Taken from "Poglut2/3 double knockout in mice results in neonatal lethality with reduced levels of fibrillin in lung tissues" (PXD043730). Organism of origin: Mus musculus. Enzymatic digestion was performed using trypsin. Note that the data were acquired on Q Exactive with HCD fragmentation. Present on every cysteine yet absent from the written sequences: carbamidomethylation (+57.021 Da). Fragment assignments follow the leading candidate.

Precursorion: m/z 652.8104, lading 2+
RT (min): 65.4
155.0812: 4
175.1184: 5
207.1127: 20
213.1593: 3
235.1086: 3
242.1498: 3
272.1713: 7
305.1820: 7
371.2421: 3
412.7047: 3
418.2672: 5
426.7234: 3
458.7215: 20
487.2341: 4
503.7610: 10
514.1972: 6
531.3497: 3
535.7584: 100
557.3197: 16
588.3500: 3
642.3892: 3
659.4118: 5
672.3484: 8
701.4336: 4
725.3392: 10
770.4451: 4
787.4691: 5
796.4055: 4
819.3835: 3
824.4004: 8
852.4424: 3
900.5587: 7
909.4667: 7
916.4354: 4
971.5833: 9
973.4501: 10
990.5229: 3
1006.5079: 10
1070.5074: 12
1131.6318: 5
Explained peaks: y9++ at 535.7584, a2 at 207.1127, y7++ at 458.7215, y4 at 557.3197, y9 at 1070.5074, y9-CH4SO++ at 503.7610, y9-CH4SO at 1006.5079, y8 at 973.4501, y5 at 672.3484, y2 at 272.1713, int PGPM[Oxidation]D at 514.1972, y1 at 175.1184, y8++ at 487.2341, y7 at 916.4354, int PG at 155.0812, b2 at 235.1086, y7-CH4SO++ at 426.7234, y3 at 371.2421, y7-CH4SO at 852.4424, y6 at 819.3835
Rank 1: SFPGPM[Oxidation]DWVPR
Match confidence: 0.99
Mass error: +3.3 ppm
Backbone bonds with an ion: 9 of 10
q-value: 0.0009
Looks chimeric with: GRDQGPNVCALQQILGTK, 3+, precursor 652.34. Ions: y3 at 305.1820, y4 at 418.2672, y5 at 531.3497, y6 at 659.4118, y7 at 787.4691, b8 at 824.4004, y9 at 971.5833